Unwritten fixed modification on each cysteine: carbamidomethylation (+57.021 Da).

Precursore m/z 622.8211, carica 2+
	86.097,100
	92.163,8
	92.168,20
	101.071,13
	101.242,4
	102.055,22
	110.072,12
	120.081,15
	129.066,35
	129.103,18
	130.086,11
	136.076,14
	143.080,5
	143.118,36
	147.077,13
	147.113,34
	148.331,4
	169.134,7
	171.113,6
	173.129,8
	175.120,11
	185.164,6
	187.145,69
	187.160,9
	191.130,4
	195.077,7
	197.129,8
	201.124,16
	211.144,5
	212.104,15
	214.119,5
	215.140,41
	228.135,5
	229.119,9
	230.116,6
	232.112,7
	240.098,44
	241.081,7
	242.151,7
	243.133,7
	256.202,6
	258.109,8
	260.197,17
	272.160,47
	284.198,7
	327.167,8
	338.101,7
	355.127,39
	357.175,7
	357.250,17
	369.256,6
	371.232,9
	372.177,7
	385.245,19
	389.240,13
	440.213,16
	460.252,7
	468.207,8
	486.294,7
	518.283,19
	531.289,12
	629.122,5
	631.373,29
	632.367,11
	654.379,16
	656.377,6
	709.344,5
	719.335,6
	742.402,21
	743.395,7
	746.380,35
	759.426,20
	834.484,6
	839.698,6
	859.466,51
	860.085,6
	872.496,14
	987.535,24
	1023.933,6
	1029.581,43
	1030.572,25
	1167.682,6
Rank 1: EQDLQLEELK - 0.99
PTMs: none | Molecular formula: C53H89N13O21 | Calculated monoisotopic mass: 1243.6296 Da | Precursor mass error: -1.6 ppm | Bonds covered: 7 of 9 | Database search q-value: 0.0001 | Protein: General vesicular transport factor p115 (Uso1, Q9Z1Z0) | Position in protein: 661-670 | Taxon: Mus musculus | Measured neutral mass: 1243.628 Da | Order taken from the database: E1-Q2, D3-L4
Ions assigned:
147.113	y1
260.197	y2
389.240	y3
518.283	y4
631.373	y5
759.426	y6
987.535	y8
258.109	b2
129.103	y1-H2O
130.086	y1-NH3
371.232	y3-H2O
742.402	y6-NH3
240.098	b2-H2O
241.081	b2-NH3
355.127	b3-H2O
468.207	b4-H2O
102.055	a1
230.116	a2
357.175	int(QDL)
372.177	int(LEE)
86.097	imm(L/I)
101.071	imm(Q)
Looks chimeric with: TLGIISQASTPR (2+), giving y1 175.120, b2 215.140, b3 272.160, b4 385.245, y4 460.252, y5 531.289, y7 746.380, y8 859.466

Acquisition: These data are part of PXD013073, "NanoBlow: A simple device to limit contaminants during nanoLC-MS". Sample origin: Mus musculus. The sample: material: brain tryptic digest; dose: 100 ng peptide injected. Proteolysis: trypsin. Fragmentation was carried out by HCD, with Q Exactive as the instrument.